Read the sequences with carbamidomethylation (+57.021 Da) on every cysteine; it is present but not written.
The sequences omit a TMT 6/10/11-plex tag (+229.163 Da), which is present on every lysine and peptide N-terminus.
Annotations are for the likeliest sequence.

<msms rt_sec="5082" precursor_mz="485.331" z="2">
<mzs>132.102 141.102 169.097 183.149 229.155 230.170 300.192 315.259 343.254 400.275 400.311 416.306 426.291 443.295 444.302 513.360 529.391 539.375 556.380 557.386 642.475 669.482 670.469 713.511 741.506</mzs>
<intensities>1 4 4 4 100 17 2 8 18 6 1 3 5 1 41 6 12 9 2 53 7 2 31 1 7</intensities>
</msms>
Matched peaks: 229.155 (y_2), 557.386 (b_3), 444.302 (b_2), 670.469 (b_4), 343.254 (b_1), 230.170 (whole tag), 529.391 (a_3), 539.375 (b_3-H2O), 315.259 (a_1), 741.506 (b_5), 642.475 (a_4), 426.291 (b_2-H2O), 141.102 (int(AP-CO)), 169.097 (int(AP)), 416.306 (a_2), 300.192 (y_3), 713.511 (a_5), 132.102 (y_1)
Best candidate: LTLLAPL
Certainty: secure
Elemental formula: C44[13C]4H85N8[15N]O11
Monoisotopic mass: 968.6473 Da
Intensity explained: 94%
Bond coverage: 6 of 6
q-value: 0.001

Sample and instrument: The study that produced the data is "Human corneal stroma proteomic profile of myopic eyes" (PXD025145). organism=Homo sapiens. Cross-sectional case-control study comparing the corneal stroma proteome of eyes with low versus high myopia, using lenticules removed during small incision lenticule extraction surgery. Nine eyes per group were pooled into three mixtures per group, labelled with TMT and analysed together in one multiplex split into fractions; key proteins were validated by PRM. Sample conditions: run type: fraction series; material: corneal stroma tissue (surgical lenticule); clinical group: myopia; tmt channels: low myopia (3 pools) and high myopia (3 pools); fraction: fraction 14. Enzyme: trypsin. Fragmentation: HCD; instrument: Q Exactive.